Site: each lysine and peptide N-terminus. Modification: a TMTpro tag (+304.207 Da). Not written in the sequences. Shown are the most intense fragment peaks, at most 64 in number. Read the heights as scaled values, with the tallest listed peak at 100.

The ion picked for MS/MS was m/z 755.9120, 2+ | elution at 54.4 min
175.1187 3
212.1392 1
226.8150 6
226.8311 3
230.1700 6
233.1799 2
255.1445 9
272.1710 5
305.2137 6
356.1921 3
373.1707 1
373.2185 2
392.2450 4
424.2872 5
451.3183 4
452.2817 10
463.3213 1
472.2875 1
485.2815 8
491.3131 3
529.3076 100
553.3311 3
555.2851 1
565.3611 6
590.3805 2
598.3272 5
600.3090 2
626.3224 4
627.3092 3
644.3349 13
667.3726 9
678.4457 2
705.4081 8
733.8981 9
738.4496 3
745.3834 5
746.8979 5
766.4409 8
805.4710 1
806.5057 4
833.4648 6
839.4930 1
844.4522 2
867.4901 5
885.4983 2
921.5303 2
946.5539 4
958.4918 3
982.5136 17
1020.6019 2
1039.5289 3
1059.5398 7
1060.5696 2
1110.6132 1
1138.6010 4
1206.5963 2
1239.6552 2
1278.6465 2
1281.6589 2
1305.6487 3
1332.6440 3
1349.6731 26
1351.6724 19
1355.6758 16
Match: FTNVTN(+0.98)GVTPR (prob. 0.99)
Elemental formula: C60[13C]7H108N16[15N]2O21 | Precursor mass error: -1.2 ppm | Bonds covered: 10 of 10 | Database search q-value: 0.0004 | Precursor neutral mass: 1509.809 Da | Residues the ladder does not order: none
Fragment assignments:
- y(1), 175.1187
- y(2), 272.1710
- y(3), 373.2185
- y(4), 472.2875
- y(5), 529.3076
- y(6), 644.3349
- y(7), 745.3834
- y(8), 844.4522
- y(9), 958.4918
- y(10), 1059.5398
- b(1), 452.2817
- b(2), 553.3311
- b(3), 667.3726
- b(4), 766.4409
- b(5), 867.4901
- b(6), 982.5136
- b(7), 1039.5289
- b(8), 1138.6010
- b(9), 1239.6552
- y(2)-NH3, 255.1445
- y(3)-NH3, 356.1921
- y(6)-H2O, 626.3224
- y(6)-NH3, 627.3092
- a(1), 424.2872
- a(4), 738.4496
- a(5), 839.4930
- a(8), 1110.6132
- int(VTN(+0.98)G), 373.1707
- tag ion, 305.2137

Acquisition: Proteins were cut into peptides with trypsin. Which instrument? Orbitrap Fusion Lumos.